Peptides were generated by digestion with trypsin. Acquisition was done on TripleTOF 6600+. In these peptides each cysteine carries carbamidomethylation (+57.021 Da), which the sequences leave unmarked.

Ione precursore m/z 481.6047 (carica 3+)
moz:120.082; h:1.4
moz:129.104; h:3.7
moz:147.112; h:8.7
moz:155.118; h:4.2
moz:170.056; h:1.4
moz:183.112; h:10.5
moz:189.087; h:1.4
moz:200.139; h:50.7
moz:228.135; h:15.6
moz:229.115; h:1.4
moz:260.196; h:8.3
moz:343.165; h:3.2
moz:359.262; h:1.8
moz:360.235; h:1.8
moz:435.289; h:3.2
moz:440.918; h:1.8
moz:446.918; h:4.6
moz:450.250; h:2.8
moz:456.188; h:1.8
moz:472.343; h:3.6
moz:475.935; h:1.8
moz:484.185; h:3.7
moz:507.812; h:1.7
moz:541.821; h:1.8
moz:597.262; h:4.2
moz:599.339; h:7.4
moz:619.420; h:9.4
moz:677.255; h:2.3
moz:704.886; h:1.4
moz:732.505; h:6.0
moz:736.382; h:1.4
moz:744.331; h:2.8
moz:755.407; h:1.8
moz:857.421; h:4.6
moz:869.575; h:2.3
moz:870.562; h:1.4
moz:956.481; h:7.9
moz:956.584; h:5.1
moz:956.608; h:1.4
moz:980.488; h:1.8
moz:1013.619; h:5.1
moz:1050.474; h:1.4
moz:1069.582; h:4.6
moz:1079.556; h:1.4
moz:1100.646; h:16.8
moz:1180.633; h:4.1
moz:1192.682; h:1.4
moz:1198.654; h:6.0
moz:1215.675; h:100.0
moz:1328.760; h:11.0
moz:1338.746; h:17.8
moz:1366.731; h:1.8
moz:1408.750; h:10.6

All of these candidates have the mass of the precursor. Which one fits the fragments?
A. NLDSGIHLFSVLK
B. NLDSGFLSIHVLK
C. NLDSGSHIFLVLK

Final answer: C, NLDSGSHIFLVLK.

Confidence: confident, 99%
Fragment matches:
147.112,y1
260.196,y2
359.262,y3
472.343,y4
619.420,y5
732.505,y6
869.575,y7
435.289,y7^2
956.584,y8
1013.619,y9
1100.646,y10
1215.675,y11
1328.760,y12
228.135,b2
343.165,b3
129.104,y1-18
541.821,y10-18^2
1198.654,y11-17
599.339,y11-18^2
200.139,a2
475.935,precursor-17^3
120.082,Imm-F